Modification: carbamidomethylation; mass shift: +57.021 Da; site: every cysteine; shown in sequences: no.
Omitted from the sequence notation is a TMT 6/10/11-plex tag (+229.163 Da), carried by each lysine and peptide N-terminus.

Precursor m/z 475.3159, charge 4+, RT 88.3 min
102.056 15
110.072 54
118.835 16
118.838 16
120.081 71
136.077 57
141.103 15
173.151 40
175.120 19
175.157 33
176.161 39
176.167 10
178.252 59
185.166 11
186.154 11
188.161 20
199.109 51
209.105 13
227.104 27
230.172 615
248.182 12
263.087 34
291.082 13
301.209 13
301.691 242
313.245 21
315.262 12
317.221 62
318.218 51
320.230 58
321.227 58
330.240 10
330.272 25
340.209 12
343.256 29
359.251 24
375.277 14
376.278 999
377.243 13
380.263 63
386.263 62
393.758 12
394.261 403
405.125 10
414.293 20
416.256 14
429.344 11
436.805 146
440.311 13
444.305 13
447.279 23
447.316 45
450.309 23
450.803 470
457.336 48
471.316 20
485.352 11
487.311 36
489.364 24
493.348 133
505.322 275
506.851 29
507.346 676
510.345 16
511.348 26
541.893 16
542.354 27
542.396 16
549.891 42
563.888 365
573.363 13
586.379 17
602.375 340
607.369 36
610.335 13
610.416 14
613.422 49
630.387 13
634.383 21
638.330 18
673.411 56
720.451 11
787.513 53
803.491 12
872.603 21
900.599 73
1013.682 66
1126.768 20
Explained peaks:
* 376.278 = y1 +K
* 505.322 = y2 +E
* 602.375 = y3 +P
* 301.691 = y3++
* 673.411 = y4 +A
* 787.513 = b3 +KAE
* 394.261 = b3++
* 900.599 = b4 +I
* 450.803 = b4++
* 1013.682 = b5 +I
* 507.346 = b5++
* 1126.768 = b6 +L
* 563.888 = b6++
* 613.422 = b7++ +V
* 359.251 = y1-NH3
* 487.311 = y2-H2O
* 321.227 = b2-NH3++
* 872.603 = a4
* 199.109 = internal-PE-CO
* 227.104 = internal-PE
* 102.056 = imm(E)
* 230.172 = tag ion
Assignment: KAEIILVAPEK - confident
Modifications: only the fixed ones | Chemical formula: C80[13C]12H159N16[15N]3O22 | Monoisotopic mass: 1897.2221 Da | Precursor error: +6.5 ppm | Matched intensity: 72% | Cleavages seen: 8 of 10 | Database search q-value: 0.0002

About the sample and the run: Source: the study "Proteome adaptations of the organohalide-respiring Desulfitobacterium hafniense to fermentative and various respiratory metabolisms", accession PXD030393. Biological source: Desulfitobacterium hafniense DCB-2. The sample: strain: DCB-2; material: cells; extract: OFF-Gel peptide fraction; fraction: 07. Proteolytic enzyme: trypsin. Fragmentation was carried out by HCD, with Orbitrap Fusion Lumos as the instrument.